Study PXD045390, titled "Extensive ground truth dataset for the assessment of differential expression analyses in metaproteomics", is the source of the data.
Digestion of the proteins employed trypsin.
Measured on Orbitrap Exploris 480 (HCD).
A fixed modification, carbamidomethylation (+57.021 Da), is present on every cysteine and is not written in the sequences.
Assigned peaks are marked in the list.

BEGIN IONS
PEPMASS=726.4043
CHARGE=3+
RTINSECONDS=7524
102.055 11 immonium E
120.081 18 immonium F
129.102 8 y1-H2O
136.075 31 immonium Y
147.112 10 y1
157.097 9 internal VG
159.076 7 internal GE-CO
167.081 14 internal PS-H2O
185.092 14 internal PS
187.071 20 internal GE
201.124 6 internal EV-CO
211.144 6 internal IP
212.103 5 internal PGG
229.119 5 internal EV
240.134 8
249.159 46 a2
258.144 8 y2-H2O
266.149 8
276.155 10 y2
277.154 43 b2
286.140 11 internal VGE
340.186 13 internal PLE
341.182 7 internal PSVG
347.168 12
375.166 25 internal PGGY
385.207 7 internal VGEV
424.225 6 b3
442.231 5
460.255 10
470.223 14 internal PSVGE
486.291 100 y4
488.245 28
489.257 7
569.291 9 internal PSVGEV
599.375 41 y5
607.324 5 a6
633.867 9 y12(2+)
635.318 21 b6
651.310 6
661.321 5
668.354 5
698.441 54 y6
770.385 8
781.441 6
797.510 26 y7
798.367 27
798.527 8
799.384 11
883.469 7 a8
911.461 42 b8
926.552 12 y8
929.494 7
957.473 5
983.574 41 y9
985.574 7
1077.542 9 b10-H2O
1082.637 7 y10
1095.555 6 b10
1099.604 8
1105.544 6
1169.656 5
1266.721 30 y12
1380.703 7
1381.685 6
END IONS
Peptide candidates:
- YIFPGGYIPSVGEVVLPLEK 0.99
PTMs: none
Theoretical neutral mass: 2176.1820 Da
Precursor error: +4.2 ppm
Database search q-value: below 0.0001
Protein's organism: Rhizobium johnstonii
Precursor neutral mass: 2176.191 Da
Residues whose order the peaks leave open: Y1-I2, P4-G6, Y7-I8, P9-S10, P17-L18